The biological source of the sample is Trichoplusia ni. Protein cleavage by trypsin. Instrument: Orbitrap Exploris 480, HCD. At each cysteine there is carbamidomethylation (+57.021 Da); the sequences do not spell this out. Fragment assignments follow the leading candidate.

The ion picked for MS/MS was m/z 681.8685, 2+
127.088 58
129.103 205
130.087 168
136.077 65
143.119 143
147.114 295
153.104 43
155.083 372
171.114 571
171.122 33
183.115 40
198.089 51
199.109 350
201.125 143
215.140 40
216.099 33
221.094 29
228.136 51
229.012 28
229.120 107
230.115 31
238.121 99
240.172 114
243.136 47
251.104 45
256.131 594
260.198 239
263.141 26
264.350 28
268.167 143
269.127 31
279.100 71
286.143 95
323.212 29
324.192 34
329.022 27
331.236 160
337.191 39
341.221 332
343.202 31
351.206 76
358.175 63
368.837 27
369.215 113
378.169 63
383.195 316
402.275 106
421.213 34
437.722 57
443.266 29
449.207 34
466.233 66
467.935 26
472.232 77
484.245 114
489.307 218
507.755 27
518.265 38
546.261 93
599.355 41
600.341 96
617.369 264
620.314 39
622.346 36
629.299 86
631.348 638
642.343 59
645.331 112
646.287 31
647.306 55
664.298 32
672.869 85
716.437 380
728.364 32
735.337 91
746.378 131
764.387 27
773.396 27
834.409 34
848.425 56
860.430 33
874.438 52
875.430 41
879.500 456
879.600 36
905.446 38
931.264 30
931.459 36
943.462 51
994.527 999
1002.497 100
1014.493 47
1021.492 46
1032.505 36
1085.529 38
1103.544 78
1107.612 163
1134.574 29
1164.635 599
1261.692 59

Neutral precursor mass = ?
With 1.00728 as the proton mass, (m/z − 1.00728) × 2 = 1361.722 Da.

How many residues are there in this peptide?
Peptide length = 13 residues.

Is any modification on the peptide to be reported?
Modifications to report: none.

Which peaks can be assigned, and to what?
147.114: y1
260.198: y2
331.236: y3
402.275: y4
489.307: y5
617.369: y6
716.437: y7
879.500: y8
994.527: y9
1107.612: y10
1164.635: y11
1261.692: y12
631.348: y12++
199.109: b2
256.131: b3
369.215: b4
484.245: b5
647.306: b6
746.378: b7
874.438: b8
1032.505: b10
1103.544: b11
129.103: y1-H2O
130.087: y1-NH3
599.355: y6-H2O
600.341: y6-NH3
622.346: y12-H2O++
238.121: b3-H2O
351.206: b4-H2O
466.233: b5-H2O
629.299: b6-H2O
728.364: b7-H2O
943.462: b9-H2O
1014.493: b10-H2O
1085.529: b11-H2O
171.114: a2
228.136: a3
341.221: a4
672.869: precursor-H2O++
127.088: internal-PG-CO
155.083: internal-PG
198.089: internal-QS-H2O
201.125: internal-ID-CO
216.099: internal-QS
229.120: internal-ID
230.115: internal-SAA
251.104: internal-DY-CO
263.141: internal-YV
268.167: internal-PGI
279.100: internal-DY
286.143: internal-GID
343.202: internal-SAAL
358.175: internal-QSAA
378.169: internal-DYV
383.195: internal-PGID
449.207: internal-GIDY
546.261: internal-PGIDY
645.331: internal-PGIDYV
136.077: imm. Y

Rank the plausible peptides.
TPGIDYVQSAALK
Probability: 99%

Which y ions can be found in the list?
y1, y2, y3, y4, y5, y6, y7, y8, y9, y10, y11 and y12.

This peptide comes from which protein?
Protein 4.1 homolog isoform X1 (LOC113494423, A0A7E5VJS5), residues 606 to 618.

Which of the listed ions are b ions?
b2, b3, b4, b5, b6, b7, b8, b10 and b11.